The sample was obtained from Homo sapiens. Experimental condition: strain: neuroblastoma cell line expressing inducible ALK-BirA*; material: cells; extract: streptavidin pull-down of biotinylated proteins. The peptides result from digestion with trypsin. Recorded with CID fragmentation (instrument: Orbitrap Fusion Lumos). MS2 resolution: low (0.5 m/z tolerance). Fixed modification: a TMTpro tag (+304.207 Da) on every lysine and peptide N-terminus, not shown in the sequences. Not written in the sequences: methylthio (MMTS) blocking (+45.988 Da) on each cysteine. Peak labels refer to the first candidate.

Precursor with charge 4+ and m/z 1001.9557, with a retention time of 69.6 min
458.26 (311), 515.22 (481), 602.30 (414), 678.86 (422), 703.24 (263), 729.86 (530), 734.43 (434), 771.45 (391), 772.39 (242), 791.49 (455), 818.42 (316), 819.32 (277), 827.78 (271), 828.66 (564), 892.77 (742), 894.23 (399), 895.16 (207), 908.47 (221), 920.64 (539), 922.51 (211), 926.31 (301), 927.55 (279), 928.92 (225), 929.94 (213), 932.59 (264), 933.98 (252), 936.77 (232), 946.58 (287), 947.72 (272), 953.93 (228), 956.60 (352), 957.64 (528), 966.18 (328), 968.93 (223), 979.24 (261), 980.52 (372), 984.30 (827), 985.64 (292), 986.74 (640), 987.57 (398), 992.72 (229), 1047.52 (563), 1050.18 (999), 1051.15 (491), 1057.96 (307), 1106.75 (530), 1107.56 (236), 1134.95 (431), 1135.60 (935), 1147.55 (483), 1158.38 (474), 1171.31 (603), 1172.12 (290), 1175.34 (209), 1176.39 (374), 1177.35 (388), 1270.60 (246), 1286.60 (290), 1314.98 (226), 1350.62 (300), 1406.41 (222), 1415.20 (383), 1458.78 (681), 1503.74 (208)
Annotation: {"458.26": "y4+", "515.22": "y5+", "602.30": "y6+", "703.24": "y7+", "818.42": "y8+", "946.58": "y9+", "1047.52": "y10+", "1176.39": "y11+", "1175.34": "y22++", "771.45": "b11++", "827.78": "b12++", "892.77": "b13++", "985.64": "b15++", "1050.18": "b16++", "1106.75": "b17++", "1171.31": "b18++", "1314.98": "b21++", "1350.62": "b22++"}
Proposed sequence: LPLPDDREDGELEEGELEDDGAEETQDTSGGPER selected as M+1 (prob. 0.75)